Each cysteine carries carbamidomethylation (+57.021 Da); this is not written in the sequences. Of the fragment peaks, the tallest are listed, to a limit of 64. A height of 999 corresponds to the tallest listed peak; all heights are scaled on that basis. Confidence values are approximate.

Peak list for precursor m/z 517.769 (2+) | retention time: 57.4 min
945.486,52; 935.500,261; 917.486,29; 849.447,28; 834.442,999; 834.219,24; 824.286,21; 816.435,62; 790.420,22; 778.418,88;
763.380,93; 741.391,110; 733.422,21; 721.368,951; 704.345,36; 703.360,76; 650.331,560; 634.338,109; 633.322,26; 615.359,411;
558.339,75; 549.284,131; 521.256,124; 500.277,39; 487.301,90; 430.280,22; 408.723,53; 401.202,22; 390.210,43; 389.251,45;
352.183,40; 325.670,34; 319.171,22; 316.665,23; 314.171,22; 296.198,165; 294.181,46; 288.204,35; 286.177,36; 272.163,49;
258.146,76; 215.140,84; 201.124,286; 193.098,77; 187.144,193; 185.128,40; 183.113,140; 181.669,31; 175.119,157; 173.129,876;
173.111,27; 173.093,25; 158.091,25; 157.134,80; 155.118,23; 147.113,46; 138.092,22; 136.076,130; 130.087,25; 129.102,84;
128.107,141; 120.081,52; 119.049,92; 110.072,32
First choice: TVAELMASGR (0.99)
Theoretical neutral mass: 1033.5226 Da
Explained intensity: 25%
Backbone bonds with an ion: 7 of 9
Source protein: Urease subunit gamma (ureA, P9WFE7)
Organism: Mycobacterium tuberculosis
Observed mass: 1033.523 Da
Order not shown by the fragments: T1-V2, S8-G9
Ion assignments: 175.119 y1, 319.171 y3, 390.210 y4, 521.256 y5, 634.338 y6, 763.380 y7, 201.124 b2, 272.163 b3, 401.202 b4, 158.091 y1-NH3, 183.113 b2-H2O, 173.129 a2, 314.171 internal AEL
Likely also present: VTLATCTLR [z=2] - 288.204 y2, 389.251 y3, 549.284 y4, 650.331 y5, 721.368 y6, 935.500 y8

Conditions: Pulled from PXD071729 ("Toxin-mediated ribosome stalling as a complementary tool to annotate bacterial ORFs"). Source organism: Mycobacterium tuberculosis H37Rv. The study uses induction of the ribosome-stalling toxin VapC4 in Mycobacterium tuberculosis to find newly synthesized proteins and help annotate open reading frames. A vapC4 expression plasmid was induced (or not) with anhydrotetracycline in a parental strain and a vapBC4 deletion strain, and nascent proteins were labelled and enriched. Enzymatic digestion was performed using trypsin. Measurements were performed with Orbitrap Eclipse as the instrument.